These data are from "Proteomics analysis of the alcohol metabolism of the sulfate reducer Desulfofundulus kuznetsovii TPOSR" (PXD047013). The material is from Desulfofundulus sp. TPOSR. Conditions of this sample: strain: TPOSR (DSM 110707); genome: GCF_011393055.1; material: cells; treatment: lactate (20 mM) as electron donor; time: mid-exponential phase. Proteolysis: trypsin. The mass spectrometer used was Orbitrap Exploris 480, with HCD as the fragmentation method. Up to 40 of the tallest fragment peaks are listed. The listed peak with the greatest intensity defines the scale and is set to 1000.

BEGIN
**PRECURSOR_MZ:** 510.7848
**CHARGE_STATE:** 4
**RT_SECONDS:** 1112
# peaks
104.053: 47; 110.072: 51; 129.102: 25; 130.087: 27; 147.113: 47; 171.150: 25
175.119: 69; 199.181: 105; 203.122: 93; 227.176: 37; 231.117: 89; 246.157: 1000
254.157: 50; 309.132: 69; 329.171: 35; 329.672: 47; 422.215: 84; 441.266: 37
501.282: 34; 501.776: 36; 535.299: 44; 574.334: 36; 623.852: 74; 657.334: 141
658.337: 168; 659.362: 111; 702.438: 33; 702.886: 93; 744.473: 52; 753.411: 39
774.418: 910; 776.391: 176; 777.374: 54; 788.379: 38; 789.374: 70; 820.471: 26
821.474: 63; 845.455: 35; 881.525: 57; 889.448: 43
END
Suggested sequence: GNHIITSAVEHHAVLNTVK [0.99]
Mods: none
Theoretical neutral mass: 2039.0912 Da
Error: +9.2 ppm
Share of listed intensity explained: 16%
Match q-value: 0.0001
Stretches of unproven order: G1-H3, S7-A8, V9-H11, H12-V18
Ions assigned: 702.89 y13(2+), 422.22 b4, 623.85 y11(2+), 309.13 b3, 881.53 y8, 110.07 immonium H, 147.11 y1, 535.30 b5, 753.41 y14(2+), 441.27 y8(2+), 501.28 y9-NH3(2+), 130.09 y1-NH3, 129.10 y1-H2O